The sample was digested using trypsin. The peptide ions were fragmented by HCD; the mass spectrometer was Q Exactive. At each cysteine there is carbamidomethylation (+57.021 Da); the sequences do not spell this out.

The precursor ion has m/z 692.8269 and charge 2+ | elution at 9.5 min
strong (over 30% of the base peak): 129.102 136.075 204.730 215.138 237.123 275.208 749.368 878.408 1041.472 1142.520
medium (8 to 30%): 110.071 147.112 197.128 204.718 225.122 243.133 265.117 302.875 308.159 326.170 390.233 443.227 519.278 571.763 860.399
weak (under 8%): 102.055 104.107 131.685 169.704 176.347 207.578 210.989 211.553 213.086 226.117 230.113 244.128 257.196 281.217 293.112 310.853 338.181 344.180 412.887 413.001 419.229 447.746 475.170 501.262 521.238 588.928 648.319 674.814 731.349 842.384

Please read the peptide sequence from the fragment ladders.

From precursor m/z 692.8269 and charge 2+, the neutral mass comes to 1383.639 Da.

y series, read from the C-terminus, starting from water plus a proton (19.018):
y1 147.112: +128.094 = K
y2 275.208: +128.096 = K
y3 390.233: +115.025 = D
y4 519.278: +129.045 = E
y5 648.319: +129.041 = E
y6 749.368: +101.049 = T
y7 878.408: +129.040 = a gap consistent with E
y8 1041.472: +163.064 = Y
y9 1142.520: +101.048 = T
MH+ minus the last y ion: 242.13 = a gap, perhaps E + L/I, or K + N

For the b series, read from the N-terminus and start from a proton (1.007):
b2 243.133: +242.126 = a gap, perhaps E + L/I, or K + N
b3 344.180: +101.047 = T

What the steps support is (242.126 Da)TY(129.040 Da)TEEDKK; they leave the rest open.

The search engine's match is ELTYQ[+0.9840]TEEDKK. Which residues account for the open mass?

The gap of 242.126 is EL, calculated 242.127.
The gap of 129.040 is Q[+0.9840], calculated 129.043.
The peptide's calculated mass is 1383.641 Da.

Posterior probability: 99%
What each peak is:
147.112 → y1
275.208 → y2
390.233 → y3
519.278 → y4
648.319 → y5
749.368 → y6
878.408 → y7
1041.472 → y8
521.238 → y8++
1142.520 → y9
571.763 → y9++
243.133 → b2
344.180 → b3
129.102 → y1-H2O
257.196 → y2-H2O
501.262 → y4-H2O
731.349 → y6-H2O
860.399 → y7-H2O
225.122 → b2-H2O
326.170 → b3-H2O
102.055 → a1
215.138 → a2
237.123 → int(TY-CO)
244.128 → int(DK)
265.117 → int(TY)
293.112 → int(YQ[+0.9840])
475.170 → int(TEED)
136.075 → Y immonium